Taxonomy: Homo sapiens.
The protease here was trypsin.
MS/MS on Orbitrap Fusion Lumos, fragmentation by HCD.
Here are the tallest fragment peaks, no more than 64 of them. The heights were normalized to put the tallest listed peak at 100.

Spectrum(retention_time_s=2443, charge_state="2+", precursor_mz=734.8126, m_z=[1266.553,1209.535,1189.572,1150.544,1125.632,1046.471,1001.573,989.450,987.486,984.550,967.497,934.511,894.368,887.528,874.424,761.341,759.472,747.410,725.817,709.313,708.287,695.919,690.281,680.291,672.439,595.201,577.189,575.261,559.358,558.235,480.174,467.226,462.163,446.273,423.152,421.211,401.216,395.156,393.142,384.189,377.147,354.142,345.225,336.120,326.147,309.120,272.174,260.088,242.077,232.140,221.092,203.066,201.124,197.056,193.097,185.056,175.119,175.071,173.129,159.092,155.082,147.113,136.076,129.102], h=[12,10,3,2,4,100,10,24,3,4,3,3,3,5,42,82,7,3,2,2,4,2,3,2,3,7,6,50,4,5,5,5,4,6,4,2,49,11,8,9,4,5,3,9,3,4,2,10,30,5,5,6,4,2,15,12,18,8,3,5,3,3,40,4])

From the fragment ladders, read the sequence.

For the precursor at m/z 734.8126 in charge state 2+, the neutral mass is 1467.611 Da.

From a start of water plus a proton (19.018), the y ions read from the C-terminal end:
y1 175.119: +156.101 = R
y3 401.216: +226.097 = tentatively E + P, order unknown
y? 575.261: +174.045 = maybe S + S
y? 761.341: +186.080 = W
y? 874.424: +113.083 = L/I
y? 989.450: +115.026 = D
y? 1046.471: +57.021 = G
y? 1209.535: +163.064 = Y
y? 1266.553: +57.018 = G
Subtracting the last y ion from MH+: 202.06 = tentatively A + M, or D + S, order unknown

b ions: N-terminus first, starting mass one proton (1.007):
b2 203.066: +202.059 = tentatively A + M, or D + S, order unknown
b3 260.088: +57.022 = G
b4 423.152: +163.064 = Y
b5 480.174: +57.022 = G
b6 595.201: +115.027 = D
b7 708.287: +113.086 = L/I
b8 894.368: +186.081 = W

Reading, N- to C-terminus: [gap 202.059]GYGDLW[gap 174.045][gap 226.097]R (unresolved stretches are given as masses). Read L as L or I.

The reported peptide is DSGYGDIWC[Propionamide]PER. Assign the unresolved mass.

- DS: calculated 202.059, observed 202.059
- C[Propionamide]: calculated 174.046, observed 174.045
- PE: calculated 226.095, observed 226.097
Peptide mass: 1467.609 Da (calculated).

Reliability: 90%
Fragment assignments: 136.076 [imm Y] | 159.092 [imm W] | 175.071 [a2] | 175.119 [y1] | 185.056 [b2-H2O] | 193.097 [int GY-CO] | 203.066 [b2] | 221.092 [int GY] | 242.077 [b3-H2O] | 260.088 [b3] | 336.120 [int YGD] | 384.189 [y3-NH3] | 393.142 [int GYGD] | 395.156 [a4] | 401.216 [y3] | 423.152 [b4] | 462.163 [b5-H2O] | 480.174 [b5] | 558.235 [y4-NH3] | 575.261 [y4] | 577.189 [b6-H2O] | 595.201 [b6] | 680.291 [a7] | 690.281 [b7-H2O] | 708.287 [b7] | 761.341 [y5] | 874.424 [y6] | 894.368 [b8] | 989.450 [y7] | 1046.471 [y8] | 1209.535 [y9] | 1266.553 [y10]